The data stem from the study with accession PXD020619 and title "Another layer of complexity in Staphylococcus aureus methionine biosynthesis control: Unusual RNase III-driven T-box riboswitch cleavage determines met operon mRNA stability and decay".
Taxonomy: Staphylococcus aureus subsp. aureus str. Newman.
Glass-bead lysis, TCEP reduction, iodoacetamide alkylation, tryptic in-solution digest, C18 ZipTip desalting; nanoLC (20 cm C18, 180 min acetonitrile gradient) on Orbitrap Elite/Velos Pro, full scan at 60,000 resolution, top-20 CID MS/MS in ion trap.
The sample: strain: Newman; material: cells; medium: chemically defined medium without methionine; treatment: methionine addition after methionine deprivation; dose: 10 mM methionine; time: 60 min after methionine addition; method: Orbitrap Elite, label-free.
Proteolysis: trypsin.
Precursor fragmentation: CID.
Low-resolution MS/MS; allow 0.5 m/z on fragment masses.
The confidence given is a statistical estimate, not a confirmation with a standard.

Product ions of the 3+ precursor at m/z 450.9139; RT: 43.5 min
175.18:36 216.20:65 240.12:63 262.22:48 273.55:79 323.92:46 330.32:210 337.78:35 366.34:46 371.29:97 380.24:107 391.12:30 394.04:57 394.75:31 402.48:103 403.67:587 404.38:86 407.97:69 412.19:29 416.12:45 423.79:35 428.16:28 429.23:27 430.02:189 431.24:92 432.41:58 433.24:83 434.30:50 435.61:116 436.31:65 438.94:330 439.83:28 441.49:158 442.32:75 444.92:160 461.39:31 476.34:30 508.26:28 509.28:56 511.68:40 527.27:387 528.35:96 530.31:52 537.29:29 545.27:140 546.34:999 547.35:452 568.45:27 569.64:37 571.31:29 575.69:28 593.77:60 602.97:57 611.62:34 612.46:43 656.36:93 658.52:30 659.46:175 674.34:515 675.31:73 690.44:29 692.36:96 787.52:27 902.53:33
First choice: EKATDFIDK[Carbamidomethyl]VK - medium
Observed mass: 1349.720 Da
Identified fragments: {"y4": 546.34, "y6^2+ or b7^2+": 403.67, "b6-H2O": 674.34, "b5-H2O": 527.27, "y5^2+": 330.32, "y5": 659.46, "prec-H2O^3+": 444.92, "b5": 545.27, "b6": 692.36, "b2-H2O": 240.12, "b4-H2O": 412.19}